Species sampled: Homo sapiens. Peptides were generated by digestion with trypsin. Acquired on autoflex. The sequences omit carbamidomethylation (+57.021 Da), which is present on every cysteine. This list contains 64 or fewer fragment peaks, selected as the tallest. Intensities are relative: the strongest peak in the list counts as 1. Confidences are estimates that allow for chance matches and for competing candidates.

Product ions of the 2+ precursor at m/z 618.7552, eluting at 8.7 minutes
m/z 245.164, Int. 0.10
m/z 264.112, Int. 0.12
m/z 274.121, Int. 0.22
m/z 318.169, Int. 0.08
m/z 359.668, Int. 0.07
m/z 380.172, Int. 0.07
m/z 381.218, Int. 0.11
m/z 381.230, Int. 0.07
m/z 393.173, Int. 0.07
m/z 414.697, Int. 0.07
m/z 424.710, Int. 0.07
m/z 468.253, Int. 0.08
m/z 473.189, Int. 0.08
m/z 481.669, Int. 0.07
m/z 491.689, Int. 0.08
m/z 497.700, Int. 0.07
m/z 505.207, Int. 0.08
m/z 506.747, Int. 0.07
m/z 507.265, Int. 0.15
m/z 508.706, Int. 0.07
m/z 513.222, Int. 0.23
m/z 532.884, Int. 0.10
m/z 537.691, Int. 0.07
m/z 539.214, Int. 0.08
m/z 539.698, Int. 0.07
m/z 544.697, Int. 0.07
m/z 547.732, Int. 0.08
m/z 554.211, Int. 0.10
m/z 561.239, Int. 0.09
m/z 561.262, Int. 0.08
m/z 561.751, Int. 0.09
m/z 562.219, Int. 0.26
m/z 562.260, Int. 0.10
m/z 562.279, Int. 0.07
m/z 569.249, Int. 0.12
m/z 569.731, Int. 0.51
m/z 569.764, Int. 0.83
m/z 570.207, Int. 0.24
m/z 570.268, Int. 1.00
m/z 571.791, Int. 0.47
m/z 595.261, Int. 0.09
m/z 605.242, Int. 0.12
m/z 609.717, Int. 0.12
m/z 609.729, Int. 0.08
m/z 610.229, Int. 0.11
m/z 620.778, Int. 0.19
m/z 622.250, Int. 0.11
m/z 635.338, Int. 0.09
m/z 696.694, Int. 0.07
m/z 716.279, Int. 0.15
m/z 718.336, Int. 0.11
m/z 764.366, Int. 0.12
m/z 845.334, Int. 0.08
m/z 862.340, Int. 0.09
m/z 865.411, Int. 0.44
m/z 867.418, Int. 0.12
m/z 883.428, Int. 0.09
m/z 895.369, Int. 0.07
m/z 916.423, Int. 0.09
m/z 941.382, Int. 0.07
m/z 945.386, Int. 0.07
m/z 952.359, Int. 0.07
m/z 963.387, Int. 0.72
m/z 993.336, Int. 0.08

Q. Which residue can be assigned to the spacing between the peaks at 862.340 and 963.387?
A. The interval measures 101.047 and matches threonine (T), residue mass 101.048.

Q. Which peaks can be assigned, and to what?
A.
y3 +HPK: 381.230
y5 +GS[Phospho]: 605.242
y7 +EQ: 862.340
y8 +T: 963.387
y9 2+ +C: 562.219
b2 +LC: 274.121
b8: 993.336
y5-H3PO4: 507.265
y6-NH3: 716.279
y6-H3PO4 2+: 318.169
y7-H3PO4: 764.366
y8-H3PO4: 865.411
y8-H2O: 945.386
y8-H2O 2+: 473.189
y9-H3PO4 2+: 513.222
b8-H3PO4: 895.369
prec-H3PO4 2+: 569.764
prec-H3PO4 2+ isotope: 570.268

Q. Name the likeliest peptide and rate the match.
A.
1) LCTEQGS[Phospho]HPK [very strong, 99%]

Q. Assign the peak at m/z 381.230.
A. It is y3 at m/z 381.230: the last 3 residues (HPK), charge 1+.

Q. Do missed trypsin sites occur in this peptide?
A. Zero.

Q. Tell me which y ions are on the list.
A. y3, y5, y7, y8 and y9.

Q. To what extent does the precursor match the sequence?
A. The error is -3.8 ppm relative to the theoretical m/z of 618.7576.